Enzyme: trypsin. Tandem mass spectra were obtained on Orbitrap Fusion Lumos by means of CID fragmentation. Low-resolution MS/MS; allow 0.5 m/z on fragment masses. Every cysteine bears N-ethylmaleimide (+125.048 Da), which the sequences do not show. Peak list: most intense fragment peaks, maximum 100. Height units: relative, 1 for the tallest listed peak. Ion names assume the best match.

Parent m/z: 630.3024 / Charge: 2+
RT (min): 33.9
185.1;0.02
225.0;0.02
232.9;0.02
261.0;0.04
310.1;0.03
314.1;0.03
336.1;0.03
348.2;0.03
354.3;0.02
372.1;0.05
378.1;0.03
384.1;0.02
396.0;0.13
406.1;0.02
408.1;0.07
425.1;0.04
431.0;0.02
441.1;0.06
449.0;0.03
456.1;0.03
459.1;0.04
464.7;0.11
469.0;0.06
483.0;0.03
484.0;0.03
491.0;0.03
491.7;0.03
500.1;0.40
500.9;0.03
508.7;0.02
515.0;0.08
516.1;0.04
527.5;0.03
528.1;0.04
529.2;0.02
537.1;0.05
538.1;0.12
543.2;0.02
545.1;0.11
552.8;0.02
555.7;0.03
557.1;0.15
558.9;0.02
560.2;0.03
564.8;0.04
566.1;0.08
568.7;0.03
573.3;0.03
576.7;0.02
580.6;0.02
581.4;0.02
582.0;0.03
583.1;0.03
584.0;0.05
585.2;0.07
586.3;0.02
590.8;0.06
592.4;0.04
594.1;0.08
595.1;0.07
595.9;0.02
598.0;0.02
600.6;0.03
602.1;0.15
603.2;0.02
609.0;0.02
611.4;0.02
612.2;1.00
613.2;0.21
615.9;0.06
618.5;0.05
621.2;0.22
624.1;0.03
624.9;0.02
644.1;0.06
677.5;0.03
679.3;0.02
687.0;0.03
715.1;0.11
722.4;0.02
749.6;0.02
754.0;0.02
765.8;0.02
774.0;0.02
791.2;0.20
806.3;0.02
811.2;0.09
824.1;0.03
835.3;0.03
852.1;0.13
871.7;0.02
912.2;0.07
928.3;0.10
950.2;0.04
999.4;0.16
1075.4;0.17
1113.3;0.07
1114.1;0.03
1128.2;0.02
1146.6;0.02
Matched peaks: y3 +FNK = 408.1; y4 +H = 545.1; y5 +V = 644.1; y6 +F = 791.2; y6 2+ = 396.0; y7 +H = 928.3; y7 2+ = 464.7; b4 = 469.0; b6 +FV = 715.1; b7 +H = 852.1; b9 +FN = 1113.3; b9 2+ = 557.1; y4-NH3 = 528.1; b5-H2O = 598.0; a2 = 232.9; a4 = 441.1; y8 2+ or b8 2+ = 500.1; y8 or b8 = 999.4; parent-H2O 2+ = 621.2; b9 isotope = 1114.1
Proposed sequence: MEAHFVHFNK
Estimated probability: 99%
Other contenders: none in contention
Formula: C58H82N16O14S
Calculated mass: 1258.5917 Da
Matched intensity: 35%
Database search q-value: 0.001
Peptide ends: one end was not made by the enzyme